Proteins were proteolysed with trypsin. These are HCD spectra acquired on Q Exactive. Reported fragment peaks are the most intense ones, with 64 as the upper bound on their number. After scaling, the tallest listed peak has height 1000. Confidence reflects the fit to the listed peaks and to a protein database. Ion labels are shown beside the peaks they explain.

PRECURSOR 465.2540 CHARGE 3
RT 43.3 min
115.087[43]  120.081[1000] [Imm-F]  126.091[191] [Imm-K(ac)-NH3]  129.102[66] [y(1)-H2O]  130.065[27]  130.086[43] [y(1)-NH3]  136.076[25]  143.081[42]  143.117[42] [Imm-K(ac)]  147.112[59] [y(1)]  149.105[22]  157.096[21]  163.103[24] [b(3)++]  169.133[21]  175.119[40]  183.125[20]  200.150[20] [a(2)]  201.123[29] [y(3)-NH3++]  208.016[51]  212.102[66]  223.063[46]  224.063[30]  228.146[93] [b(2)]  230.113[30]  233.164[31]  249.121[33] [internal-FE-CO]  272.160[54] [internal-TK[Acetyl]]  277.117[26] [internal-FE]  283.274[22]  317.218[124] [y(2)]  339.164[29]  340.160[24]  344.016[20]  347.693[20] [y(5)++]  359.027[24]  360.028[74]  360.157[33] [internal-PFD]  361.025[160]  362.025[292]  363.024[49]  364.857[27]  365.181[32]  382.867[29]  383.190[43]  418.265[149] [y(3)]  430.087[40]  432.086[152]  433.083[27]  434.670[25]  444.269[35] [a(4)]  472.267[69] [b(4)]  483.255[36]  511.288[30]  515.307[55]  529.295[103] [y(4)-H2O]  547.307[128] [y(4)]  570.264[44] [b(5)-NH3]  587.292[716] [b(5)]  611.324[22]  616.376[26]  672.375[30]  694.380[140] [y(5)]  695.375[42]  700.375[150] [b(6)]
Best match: RAPFDLFETK[Acetyl]K
Posterior probability: 0.90
Modifications: acetylation on K10
Formula: C65H100N16O18
Theoretical neutral mass: 1392.7402 Da
Bond coverage: 9 of 10
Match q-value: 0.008
Neutral mass: 1392.740 Da